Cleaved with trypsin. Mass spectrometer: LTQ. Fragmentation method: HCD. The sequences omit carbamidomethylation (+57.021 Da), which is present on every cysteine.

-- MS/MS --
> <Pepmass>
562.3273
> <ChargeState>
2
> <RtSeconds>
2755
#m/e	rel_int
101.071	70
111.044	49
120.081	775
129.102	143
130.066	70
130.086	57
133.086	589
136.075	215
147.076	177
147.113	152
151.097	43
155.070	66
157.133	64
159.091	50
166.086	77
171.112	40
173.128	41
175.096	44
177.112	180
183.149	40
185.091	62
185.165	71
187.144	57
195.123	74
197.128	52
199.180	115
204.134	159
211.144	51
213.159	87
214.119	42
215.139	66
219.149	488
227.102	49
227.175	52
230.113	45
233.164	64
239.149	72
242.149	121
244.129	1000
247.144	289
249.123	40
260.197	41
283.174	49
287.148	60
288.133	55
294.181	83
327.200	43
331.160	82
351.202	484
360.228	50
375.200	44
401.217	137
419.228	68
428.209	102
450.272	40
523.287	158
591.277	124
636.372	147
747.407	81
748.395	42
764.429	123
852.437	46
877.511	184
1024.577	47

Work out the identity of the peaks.
101.071 → Imm-Q
120.081 → Imm-F
129.102 → y1-H2O+
130.086 → y1-NH3+
147.113 → y1+
219.149 → a2+
247.144 → b2+
294.181 → y2+
360.228 → b3+
523.287 → y4+
636.372 → y5+
747.407 → y6-NH3+
764.429 → y6+
877.511 → y7+
1024.577 → y8+

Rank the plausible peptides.
1. VFLQITQFK	99%

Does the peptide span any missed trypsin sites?
Missed cleavages: none.

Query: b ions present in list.
b2 and b3.

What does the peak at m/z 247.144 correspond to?
m/z 247.144 corresponds to b2+, i.e. the first 2 residues (VF), charge 1+.

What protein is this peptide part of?
Protein ECERIFERUM 2 (CER2, Q39048), residues 146 to 154; number of other genes with the same peptide: 1.